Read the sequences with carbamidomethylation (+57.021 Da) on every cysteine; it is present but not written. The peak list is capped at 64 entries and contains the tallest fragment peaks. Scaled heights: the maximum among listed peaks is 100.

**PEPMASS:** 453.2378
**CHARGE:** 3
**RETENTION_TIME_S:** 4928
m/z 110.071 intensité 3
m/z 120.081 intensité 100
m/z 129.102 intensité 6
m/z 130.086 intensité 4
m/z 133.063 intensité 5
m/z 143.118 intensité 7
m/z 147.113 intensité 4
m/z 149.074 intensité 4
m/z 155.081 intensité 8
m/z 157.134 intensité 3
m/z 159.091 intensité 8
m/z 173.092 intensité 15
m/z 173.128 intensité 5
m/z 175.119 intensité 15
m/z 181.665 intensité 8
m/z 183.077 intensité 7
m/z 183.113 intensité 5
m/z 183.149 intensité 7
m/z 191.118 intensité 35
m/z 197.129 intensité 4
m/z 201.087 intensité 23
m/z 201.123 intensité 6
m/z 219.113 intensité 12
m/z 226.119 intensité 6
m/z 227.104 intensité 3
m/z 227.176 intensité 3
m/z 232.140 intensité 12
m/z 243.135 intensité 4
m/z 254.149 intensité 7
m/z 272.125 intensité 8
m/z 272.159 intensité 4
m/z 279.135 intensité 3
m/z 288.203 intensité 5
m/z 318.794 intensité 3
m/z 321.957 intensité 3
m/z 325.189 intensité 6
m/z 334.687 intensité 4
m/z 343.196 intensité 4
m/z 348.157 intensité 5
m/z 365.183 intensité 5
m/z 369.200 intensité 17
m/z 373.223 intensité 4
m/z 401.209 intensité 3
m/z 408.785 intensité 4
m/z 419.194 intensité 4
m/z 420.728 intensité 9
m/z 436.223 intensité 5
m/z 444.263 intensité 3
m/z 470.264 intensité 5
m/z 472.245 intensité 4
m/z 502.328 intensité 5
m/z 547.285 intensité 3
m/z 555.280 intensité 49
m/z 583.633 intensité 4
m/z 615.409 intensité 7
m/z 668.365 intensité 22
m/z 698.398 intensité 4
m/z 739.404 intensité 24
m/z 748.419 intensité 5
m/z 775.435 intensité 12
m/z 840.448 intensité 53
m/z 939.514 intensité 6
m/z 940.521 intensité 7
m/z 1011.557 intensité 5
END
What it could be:
#1 FAEAVTAIWHGR | firm, 99%
Monoisotopic mass: 1356.6939 Da
Error: -1.7 ppm
Intensity explained: 75%
Bond coverage: 10 of 11
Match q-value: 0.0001
From protein: NAD-specific glutamate dehydrogenase (gdh, O53203)
Protein positions: 629-640
Precursor neutral mass: 1356.692 Da
Stretches of unproven order: F1-A2
Fragment ions:
ion	m/z
imm. H	110.071
imm. F	120.081
internal-TA-H2O	155.081
imm. W	159.091
internal-TA	173.092
internal-VT-CO	173.128
y1	175.119
internal-AE-H2O	183.077
internal-VT-H2O	183.113
a2	191.118
internal-AE	201.087
internal-VT	201.123
b2	219.113
y2	232.140
internal-AVT-H2O	254.149
internal-AEA	272.125
internal-AVT	272.159
y5++	334.687
internal-AVTA	343.196
b3	348.157
y3	369.200
b4	419.194
y7++	420.728
y8++	470.264
y4	555.280
y5	668.365
y6	739.404
y7	840.448
y8	939.514
y8 isotope	940.521

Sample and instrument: Origin (species): Mycobacterium tuberculosis H37Rv. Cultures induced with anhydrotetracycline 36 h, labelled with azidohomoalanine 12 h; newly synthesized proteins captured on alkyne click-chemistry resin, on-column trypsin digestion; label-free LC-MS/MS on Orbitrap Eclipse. Digestion of the proteins employed trypsin. Data were collected on Orbitrap Eclipse.